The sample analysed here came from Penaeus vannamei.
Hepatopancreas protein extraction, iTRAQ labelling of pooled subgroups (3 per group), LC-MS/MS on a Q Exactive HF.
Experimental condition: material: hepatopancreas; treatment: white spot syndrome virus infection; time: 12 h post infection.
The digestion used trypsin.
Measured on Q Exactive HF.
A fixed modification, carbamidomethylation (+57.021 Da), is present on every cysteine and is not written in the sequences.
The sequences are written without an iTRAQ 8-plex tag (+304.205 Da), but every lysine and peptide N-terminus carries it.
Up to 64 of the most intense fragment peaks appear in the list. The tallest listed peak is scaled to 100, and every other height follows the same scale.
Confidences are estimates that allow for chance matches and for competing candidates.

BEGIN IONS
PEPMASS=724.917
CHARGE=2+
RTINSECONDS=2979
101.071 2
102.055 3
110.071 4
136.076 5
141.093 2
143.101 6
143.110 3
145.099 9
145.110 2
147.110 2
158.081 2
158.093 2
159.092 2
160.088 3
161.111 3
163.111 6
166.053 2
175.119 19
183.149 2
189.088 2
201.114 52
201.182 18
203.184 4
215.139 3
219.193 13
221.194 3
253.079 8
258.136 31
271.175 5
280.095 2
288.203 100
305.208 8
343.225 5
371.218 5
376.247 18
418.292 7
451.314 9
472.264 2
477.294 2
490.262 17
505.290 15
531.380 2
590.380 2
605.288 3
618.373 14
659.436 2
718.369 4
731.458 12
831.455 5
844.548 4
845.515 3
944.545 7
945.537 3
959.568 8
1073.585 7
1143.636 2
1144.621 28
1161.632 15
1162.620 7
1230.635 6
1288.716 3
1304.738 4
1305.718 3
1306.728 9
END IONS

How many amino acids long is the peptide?
Length: 10 residues.

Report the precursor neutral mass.
It is 1447.819 Da, since (m/z − 1.00728) × 2 gives that value.

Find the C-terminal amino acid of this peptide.
R = arginine.

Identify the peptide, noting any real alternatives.
AELLLDSDIR
ID confidence: 0.99

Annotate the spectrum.
102.055 (immonium E), 158.093 (y1-NH3), 175.119 (y1), 271.175 (y2-NH3), 288.203 (y2), 376.247 (b1), 477.294 (a2), 490.262 (y4), 505.290 (b2), 590.380 (a3), 605.288 (y5), 618.373 (b3), 718.369 (y6), 731.458 (b4), 831.455 (y7), 844.548 (b5), 944.545 (y8), 959.568 (b6), 1073.585 (y9), 1143.636 (b8-H2O), 1161.632 (b8)

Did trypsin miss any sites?
There are none.

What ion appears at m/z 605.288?
m/z 605.288, ion y5, the last 5 residues (DSDIR), charge 1+.

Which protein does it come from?
ER membrane protein complex subunit 3 (C7M84_010640, A0A3R7PM65), residues 2 to 11.